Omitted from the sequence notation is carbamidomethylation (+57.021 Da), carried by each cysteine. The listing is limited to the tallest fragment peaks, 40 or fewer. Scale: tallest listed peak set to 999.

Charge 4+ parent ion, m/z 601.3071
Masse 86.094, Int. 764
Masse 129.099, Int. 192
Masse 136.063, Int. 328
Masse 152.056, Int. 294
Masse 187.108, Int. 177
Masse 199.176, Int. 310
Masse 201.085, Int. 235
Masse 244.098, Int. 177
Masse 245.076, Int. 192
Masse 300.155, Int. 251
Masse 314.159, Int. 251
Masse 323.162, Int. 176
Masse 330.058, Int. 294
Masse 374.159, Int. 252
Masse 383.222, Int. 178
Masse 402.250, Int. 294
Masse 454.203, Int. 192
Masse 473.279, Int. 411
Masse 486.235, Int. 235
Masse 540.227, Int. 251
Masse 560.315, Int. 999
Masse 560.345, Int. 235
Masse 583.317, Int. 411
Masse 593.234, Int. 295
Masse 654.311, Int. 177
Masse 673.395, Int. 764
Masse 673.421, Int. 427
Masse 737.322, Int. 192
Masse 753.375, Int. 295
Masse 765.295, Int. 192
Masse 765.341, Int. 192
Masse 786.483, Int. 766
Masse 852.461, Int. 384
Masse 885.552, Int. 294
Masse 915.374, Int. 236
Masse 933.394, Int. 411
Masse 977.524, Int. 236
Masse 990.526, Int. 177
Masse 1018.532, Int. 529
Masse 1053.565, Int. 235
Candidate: GFSGEDATPALEGADVVLISAGVAR
Conf.: 90%
Other possibilities: nothing close
Chemical formula: C104H168N28O37; Calculated monoisotopic mass: 2401.2125 Da; Error: -5.5 ppm; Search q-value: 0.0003; Protein: Malate dehydrogenase (mdh, P61891); Residues: 57-81; Protein's organism: Escherichia coli; Measured neutral mass: 2401.199 Da
Assignments: {"L/I immonium": 86.09, "internal ED": 245.08, "internal LEG": 300.16, "y4": 402.25, "y5": 473.28, "y6": 560.32, "y7": 673.40, "b8": 765.30, "y8": 786.48, "y9": 885.55, "b10-18": 915.37, "b10": 933.39, "y21-18^2": 1018.53}

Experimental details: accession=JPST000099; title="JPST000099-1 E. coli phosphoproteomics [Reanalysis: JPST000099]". Sampled organism(s): Escherichia coli. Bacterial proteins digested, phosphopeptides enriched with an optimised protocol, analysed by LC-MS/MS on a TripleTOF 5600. Experimental condition: extract: phosphopeptide enrichment. Peptides were generated by digestion with trypsin. The spectra were recorded on TripleTOF 5600.